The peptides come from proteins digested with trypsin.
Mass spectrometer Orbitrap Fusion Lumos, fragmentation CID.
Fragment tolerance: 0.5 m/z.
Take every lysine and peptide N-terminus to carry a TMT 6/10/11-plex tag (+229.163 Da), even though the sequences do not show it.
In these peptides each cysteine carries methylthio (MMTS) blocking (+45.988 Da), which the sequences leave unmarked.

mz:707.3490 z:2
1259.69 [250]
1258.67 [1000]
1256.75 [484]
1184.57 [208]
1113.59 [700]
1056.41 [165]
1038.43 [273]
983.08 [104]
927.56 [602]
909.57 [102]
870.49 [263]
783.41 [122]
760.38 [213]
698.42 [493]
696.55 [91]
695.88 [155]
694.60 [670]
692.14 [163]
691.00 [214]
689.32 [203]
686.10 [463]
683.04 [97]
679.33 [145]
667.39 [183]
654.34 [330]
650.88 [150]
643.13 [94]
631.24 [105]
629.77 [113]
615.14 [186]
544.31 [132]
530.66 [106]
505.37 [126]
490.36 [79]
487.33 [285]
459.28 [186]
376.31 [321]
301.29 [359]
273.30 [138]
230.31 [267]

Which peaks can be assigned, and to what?
y1 +K 376.31, y2 +E 505.37, y3 +C 654.34, y4 +E 783.41, y5 +S 870.49, y6 +G 927.56, y7 +W 1113.59, b1 +A 301.29, b2 +W 487.33, b3 +G 544.31, b4 +S 631.24, b5 +E 760.38, b7 +CE 1038.43, a1 273.30, a2 459.28, prec-H2O^2+ 698.42

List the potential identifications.
AWGSECEK (confidence 99%)

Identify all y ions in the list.
y1, y2, y3, y4, y5, y6 and y7.

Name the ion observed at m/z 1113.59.
The signal at m/z 1113.59 corresponds to y7, namely the last 7 residues (WGSECEK), charge 1+.

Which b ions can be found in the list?
b1, b2, b3, b4, b5 and b7.

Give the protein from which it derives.
Latent-transforming growth factor beta-binding protein 2 (LTBP2, Q14767), residues 704 to 711.